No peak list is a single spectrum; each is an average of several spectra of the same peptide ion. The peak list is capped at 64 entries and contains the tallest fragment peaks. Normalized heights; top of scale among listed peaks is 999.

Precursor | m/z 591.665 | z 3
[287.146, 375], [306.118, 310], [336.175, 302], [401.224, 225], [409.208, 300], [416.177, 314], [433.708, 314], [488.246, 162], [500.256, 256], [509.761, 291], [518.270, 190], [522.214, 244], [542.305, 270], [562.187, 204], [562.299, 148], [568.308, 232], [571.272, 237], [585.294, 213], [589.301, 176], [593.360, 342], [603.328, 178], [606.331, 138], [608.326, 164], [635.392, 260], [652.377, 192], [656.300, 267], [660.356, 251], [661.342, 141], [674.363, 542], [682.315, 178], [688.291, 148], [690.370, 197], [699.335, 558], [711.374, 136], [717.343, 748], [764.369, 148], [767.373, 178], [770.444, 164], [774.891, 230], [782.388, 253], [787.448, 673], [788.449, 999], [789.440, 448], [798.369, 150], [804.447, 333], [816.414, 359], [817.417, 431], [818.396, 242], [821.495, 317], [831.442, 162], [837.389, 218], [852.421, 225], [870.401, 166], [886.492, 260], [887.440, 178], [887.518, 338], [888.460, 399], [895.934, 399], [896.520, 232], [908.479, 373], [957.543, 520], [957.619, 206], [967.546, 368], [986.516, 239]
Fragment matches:
488.246,b4
571.272,b5-H2O
589.301,b5
603.328,y5
674.363,y6
699.335,b6-H2O
717.343,b6
787.448,y7
816.414,b7
870.401,b8-NH3
886.492,y8
887.440,b8
957.543,y9
986.516,b9
Proposed peptide: PINYTQVAVLADDILK
ID confidence: very strong
Next best: none close
Mods: none
Chemical formula: C81H133N19O25
Monoisotopic mass: 1771.9720 Da
Matched intensity: 27%
Stretches of unproven order: P1-Y4, D12-K16

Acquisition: In terms of species, the sample is from Zea mays. Which fragmentation method? CID.